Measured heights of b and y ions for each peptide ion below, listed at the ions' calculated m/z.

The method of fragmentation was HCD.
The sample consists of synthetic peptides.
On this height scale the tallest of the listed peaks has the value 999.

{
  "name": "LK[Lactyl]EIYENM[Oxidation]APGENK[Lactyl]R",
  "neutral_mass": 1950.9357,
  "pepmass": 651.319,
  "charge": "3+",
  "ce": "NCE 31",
  "msms": [[175.12, 194, "y1"], [222.13, 6, "b3^2"], [314.21, 326, "b2"], [375.24, 24, "y2"], [386.70, 405, "y6^2"], [422.22, 57, "y7^2"], [424.72, 22, "b6^2"], [443.25, 165, "b3"], [481.75, 22, "b7^2"], [489.28, 67, "y3"], [555.26, 217, "b8^2"], [556.33, 157, "b4"], [617.28, 26, "y10^2"], [618.32, 43, "y4"], [675.34, 126, "y5"], [719.40, 82, "b5"], [772.39, 999, "y6"], [843.43, 170, "y7"], [848.44, 99, "b6"], [962.48, 61, "b7"], [1109.52, 9, "b8"]]
}

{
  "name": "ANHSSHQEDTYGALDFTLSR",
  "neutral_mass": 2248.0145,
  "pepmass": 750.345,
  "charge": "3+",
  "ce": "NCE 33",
  "msms": [[175.12, 206, "y1"], [186.09, 59, "b2"], [262.15, 70, "y2"], [317.64, 20, "b6^2"], [323.15, 87, "b3"], [375.24, 59, "y3"], [381.67, 139, "b7^2"], [410.18, 52, "b4"], [426.23, 17, "y7^2"], [446.19, 130, "b8^2"], [476.28, 170, "y4"], [497.21, 36, "b5"], [503.70, 374, "b9^2"], [554.23, 320, "b10^2"], [623.35, 540, "y5"], [634.27, 119, "b6"], [635.76, 66, "b11^2"], [664.27, 369, "b12^2"], [699.79, 127, "b13^2"], [738.38, 731, "y6"], [762.33, 83, "b7"], [851.46, 451, "y7"], [891.37, 35, "b8"], [922.50, 232, "y8"], [963.95, 23, "y17^2"], [979.52, 999, "y9"], [1006.40, 129, "b9"], [1032.47, 63, "y18^2"], [1107.44, 74, "b10"], [1142.58, 337, "y10"], [1243.63, 163, "y11"], [1270.51, 23, "b11"], [1327.53, 46, "b12"], [1358.66, 130, "y12"], [1398.57, 43, "b13"], [1487.70, 84, "y13"], [1615.76, 28, "y14"]]
}

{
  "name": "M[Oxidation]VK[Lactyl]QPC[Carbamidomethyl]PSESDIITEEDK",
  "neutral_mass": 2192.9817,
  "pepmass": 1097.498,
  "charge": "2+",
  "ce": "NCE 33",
  "msms": [[262.14, 167, "y2"], [447.23, 999, "b3"], [575.29, 242, "b4"], [621.27, 265, "y5"], [734.36, 205, "y6"], [1362.63, 761, "y12"]]
}

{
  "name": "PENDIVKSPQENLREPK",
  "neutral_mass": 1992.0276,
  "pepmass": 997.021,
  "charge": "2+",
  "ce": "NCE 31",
  "msms": [[147.11, 527, "y1"], [227.10, 225, "b2"], [244.17, 374, "y2"], [341.15, 243, "b3"], [373.21, 896, "y3"], [456.17, 999, "b4"], [642.39, 205, "y5"], [668.33, 260, "b6"], [676.33, 234, "b12^2"], [756.44, 143, "y6"], [796.42, 213, "b7"], [810.92, 138, "b14^2"], [883.45, 215, "b8"], [948.49, 302, "y16^2"], [980.50, 235, "b9"], [1108.56, 249, "b10"], [1237.61, 34, "b11"], [1351.65, 46, "b12"], [1424.79, 80, "y12"], [1464.73, 46, "b13"], [1537.87, 20, "y13"], [1620.83, 715, "b14"]]
}

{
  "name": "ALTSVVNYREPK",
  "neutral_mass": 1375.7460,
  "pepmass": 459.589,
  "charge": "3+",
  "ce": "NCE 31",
  "msms": [[147.11, 159, "y1"], [185.13, 410, "b2"], [187.11, 394, "y3^2"], [244.17, 495, "y2"], [286.18, 82, "b3"], [346.69, 7, "y5^2"], [373.21, 36, "y3"], [403.71, 83, "y6^2"], [453.25, 240, "y7^2"], [472.28, 36, "b5"], [502.78, 251, "y8^2"], [529.31, 41, "y4"], [546.30, 401, "y9^2"], [571.34, 2, "b6"], [596.82, 999, "y10^2"], [653.36, 33, "y11^2"], [685.39, 4, "b7"], [692.37, 82, "y5"], [806.42, 281, "y6"], [905.48, 306, "y7"], [1004.55, 67, "y8"], [1091.58, 18, "y9"]]
}

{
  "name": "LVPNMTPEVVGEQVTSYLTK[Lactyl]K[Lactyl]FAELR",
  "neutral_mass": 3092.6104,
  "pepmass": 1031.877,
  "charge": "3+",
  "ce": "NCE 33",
  "msms": [[175.12, 999, "y1"], [213.16, 133, "b2"], [288.20, 480, "y2"], [318.18, 195, "y5^2"], [417.25, 525, "y3"], [488.28, 361, "y4"], [518.30, 170, "y7^2"], [555.30, 107, "b5"], [635.35, 583, "y5"], [656.34, 195, "b6"], [835.47, 563, "y6"], [981.51, 271, "b9"], [1035.58, 468, "y7"], [1136.63, 790, "y8"], [1219.64, 222, "y20^2"], [1249.72, 354, "y9"], [1412.78, 355, "y10"], [1499.81, 445, "y11"], [1600.86, 517, "y12"]]
}

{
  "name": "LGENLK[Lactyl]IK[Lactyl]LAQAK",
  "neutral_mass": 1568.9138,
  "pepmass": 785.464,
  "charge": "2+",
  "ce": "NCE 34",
  "msms": [[147.11, 679, "y1"], [171.11, 320, "b2"], [218.15, 362, "y2"], [300.16, 158, "b3"], [346.21, 238, "y3"], [414.20, 261, "b4"], [417.25, 634, "y4"], [527.28, 193, "b5"], [530.33, 435, "y5"], [727.40, 201, "b6"], [730.45, 850, "y6"], [843.53, 999, "y7"], [1043.65, 879, "y8"], [1156.73, 368, "y9"], [1270.77, 130, "y10"]]
}

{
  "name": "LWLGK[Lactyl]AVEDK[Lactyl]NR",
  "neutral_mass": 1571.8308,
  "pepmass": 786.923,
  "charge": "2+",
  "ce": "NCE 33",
  "msms": [[175.12, 839, "y1"], [300.17, 999, "b2"], [489.28, 266, "y3"], [604.30, 170, "y4"], [733.35, 296, "y5"], [832.42, 361, "y6"], [903.45, 646, "y7"], [1103.57, 94, "y8"], [1160.59, 348, "y9"], [1273.67, 344, "y10"]]
}

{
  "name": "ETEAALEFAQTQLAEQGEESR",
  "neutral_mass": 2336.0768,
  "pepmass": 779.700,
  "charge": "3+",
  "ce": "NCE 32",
  "msms": [[175.12, 146, "y1"], [231.10, 181, "b2"], [262.15, 372, "y2"], [353.16, 50, "y6^2"], [360.14, 120, "b3"], [391.19, 201, "y3"], [417.68, 22, "y7^2"], [431.18, 111, "b4"], [453.20, 2, "y8^2"], [502.21, 236, "b5"], [509.74, 12, "y9^2"], [520.24, 132, "y4"], [577.26, 722, "y5"], [615.30, 173, "b6"], [624.30, 25, "y11^2"], [705.32, 521, "y6"], [744.34, 191, "b7"], [834.36, 778, "y7"], [891.41, 67, "b8"], [905.40, 999, "y8"], [953.96, 14, "y17^2"], [962.45, 75, "b9"], [1018.48, 527, "y9"], [1090.51, 42, "b10"], [1146.54, 253, "y10"], [1191.55, 22, "b11"], [1247.59, 204, "y11"], [1319.61, 12, "b12"], [1375.64, 42, "y12"], [1446.68, 38, "y13"], [1817.86, 2, "b17"]]
}

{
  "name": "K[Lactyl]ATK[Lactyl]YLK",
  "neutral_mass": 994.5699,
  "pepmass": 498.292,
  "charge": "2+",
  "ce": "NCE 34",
  "msms": [[147.11, 455, "y1"], [260.20, 255, "y2"], [272.16, 249, "b2"], [373.21, 305, "b3"], [423.26, 420, "y3"], [573.32, 106, "b4"], [623.38, 234, "y4"], [724.42, 999, "y5"], [736.39, 68, "b5"], [795.46, 920, "y6"]]
}

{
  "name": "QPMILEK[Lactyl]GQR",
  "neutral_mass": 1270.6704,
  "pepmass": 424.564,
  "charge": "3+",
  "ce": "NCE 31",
  "msms": [[175.12, 311, "y1"], [226.12, 37, "b2"], [280.66, 90, "y4^2"], [303.18, 132, "y2"], [345.18, 28, "y5^2"], [357.16, 51, "b3"], [360.20, 999, "y3"], [401.72, 40, "y6^2"], [458.27, 14, "y7^2"], [470.24, 47, "b4"], [549.29, 5, "b9^2"], [560.32, 419, "y4"], [583.33, 49, "b5"], [689.36, 355, "y5"], [802.44, 71, "y6"], [915.53, 15, "y7"], [969.51, 6, "b8"], [1046.57, 3, "y8"]]
}

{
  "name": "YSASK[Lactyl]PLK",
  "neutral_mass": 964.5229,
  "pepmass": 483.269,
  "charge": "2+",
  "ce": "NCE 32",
  "msms": [[147.11, 168, "y1"], [251.10, 352, "b2"], [260.20, 56, "y2"], [279.19, 6, "y4^2"], [322.14, 4, "b3"], [322.70, 17, "y5^2"], [353.67, 3, "b6^2"], [357.25, 897, "y3"], [401.74, 9, "y7^2"], [409.17, 15, "b4"], [557.37, 143, "y4"], [609.29, 71, "b5"], [644.40, 324, "y5"], [715.43, 845, "y6"], [802.47, 999, "y7"]]
}

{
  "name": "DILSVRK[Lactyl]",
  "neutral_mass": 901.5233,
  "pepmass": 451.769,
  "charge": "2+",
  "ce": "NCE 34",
  "msms": [[229.12, 123, "b2"], [337.71, 138, "y5^2"], [342.20, 18, "b3"], [375.24, 309, "y2"], [394.26, 17, "y6^2"], [429.23, 176, "b4"], [474.30, 880, "y3"], [528.30, 164, "b5"], [561.34, 52, "y4"], [674.42, 999, "y5"], [684.40, 29, "b6"], [787.50, 14, "y6"]]
}

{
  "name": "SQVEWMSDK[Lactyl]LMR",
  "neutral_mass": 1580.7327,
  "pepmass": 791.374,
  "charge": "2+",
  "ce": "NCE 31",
  "msms": [[175.12, 166, "y1"], [216.10, 999, "b2"], [306.16, 79, "y2"], [315.17, 208, "b3"], [419.24, 45, "y3"], [444.21, 137, "b4"], [476.73, 6, "y7^2"], [569.77, 15, "y8^2"], [619.36, 89, "y4"], [630.29, 52, "b5"], [634.29, 11, "y9^2"], [704.32, 5, "b11^2"], [734.39, 54, "y5"], [761.33, 29, "b6"], [821.42, 314, "y6"], [952.46, 301, "y7"], [1138.54, 402, "y8"], [1163.50, 9, "b9"], [1267.58, 286, "y9"], [1366.65, 117, "y10"], [1407.63, 3, "b11"]]
}